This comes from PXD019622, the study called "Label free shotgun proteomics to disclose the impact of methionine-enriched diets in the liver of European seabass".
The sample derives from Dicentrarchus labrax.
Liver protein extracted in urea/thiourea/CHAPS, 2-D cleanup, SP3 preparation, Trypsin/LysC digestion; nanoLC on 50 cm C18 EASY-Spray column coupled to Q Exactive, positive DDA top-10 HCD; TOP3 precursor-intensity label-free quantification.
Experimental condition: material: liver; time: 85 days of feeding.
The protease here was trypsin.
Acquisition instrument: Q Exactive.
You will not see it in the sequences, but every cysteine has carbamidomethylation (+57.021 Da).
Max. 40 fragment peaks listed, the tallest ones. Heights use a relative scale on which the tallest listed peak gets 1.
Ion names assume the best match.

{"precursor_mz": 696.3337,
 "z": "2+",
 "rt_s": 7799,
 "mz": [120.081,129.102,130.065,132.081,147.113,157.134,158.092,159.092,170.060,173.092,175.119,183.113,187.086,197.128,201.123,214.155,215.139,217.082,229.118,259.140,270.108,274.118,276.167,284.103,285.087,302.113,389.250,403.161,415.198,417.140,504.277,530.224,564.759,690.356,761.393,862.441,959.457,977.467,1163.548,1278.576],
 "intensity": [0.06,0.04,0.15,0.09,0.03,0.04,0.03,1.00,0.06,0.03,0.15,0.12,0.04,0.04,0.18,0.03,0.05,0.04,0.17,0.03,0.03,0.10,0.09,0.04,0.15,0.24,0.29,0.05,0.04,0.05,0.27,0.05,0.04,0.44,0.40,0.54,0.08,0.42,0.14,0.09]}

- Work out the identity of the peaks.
  y1-NH3: 158.092
Imm-W: 159.092
int(TA): 173.092
y1: 175.119
int(LT-H2O): 197.128
a2: 201.123
int(LT): 215.139
int(DT): 217.082
b2: 229.118
y2-NH3: 259.140
int(DW-CO): 274.118
y2: 276.167
int(DW): 302.113
y3: 389.250
int(WDT): 403.161
b3: 415.198
int(DWD): 417.140
y4: 504.277
b4: 530.224
y5: 690.356
y6: 761.393
y7: 862.441
y8-H2O: 959.457
y8: 977.467
y9: 1163.548
y10: 1278.576

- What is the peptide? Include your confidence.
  {"LDWDTAWDLTR": 0.99}

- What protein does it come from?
  Alpha-1,4 glucan phosphorylase (pygl, A0A8C4IMS3), residues 397 to 407.

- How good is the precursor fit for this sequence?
  Theoretical m/z 696.3331; mass error +0.8 ppm.